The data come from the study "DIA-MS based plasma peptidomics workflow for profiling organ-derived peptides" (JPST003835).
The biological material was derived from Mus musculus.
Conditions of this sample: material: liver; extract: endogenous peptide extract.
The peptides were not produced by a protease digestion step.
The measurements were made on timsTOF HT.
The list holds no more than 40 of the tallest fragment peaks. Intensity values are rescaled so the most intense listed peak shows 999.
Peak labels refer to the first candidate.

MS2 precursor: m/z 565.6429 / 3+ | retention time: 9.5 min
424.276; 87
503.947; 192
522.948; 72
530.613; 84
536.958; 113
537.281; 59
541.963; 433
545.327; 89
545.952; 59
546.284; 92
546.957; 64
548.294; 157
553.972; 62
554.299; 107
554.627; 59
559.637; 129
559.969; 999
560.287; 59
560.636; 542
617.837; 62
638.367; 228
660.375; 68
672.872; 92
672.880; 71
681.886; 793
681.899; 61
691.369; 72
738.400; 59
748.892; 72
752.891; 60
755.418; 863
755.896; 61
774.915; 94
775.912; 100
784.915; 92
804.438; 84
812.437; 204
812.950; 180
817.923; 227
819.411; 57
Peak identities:
| m/z | ion |
|---|---|
| 545.33 | y9++ |
| 638.37 | y10++ |
| 681.89 | y11++ |
| 755.42 | y12++ |
| 503.95 | y12+++ |
| 812.44 | y13++ |
| 541.96 | y13+++ |
| 672.88 | y11-H2O++ |
| 559.64 | precursor-H2O+++ |
| 559.97 | precursor-NH3+++ |
Ranking:
1. ANFSWNKRTRVSTK	0.90
Mods: none | Elemental formula: C74H119N25O21 | Theoretical neutral mass: 1693.9012 Da | Matched intensity: 57% | Source protein: NADH dehydrogenase [ubiquinone] iron-sulfur protein 4, mitochondrial (Ndufs4, Q9CXZ1) | Residues: 162-175 | Neutral mass: 1693.907 Da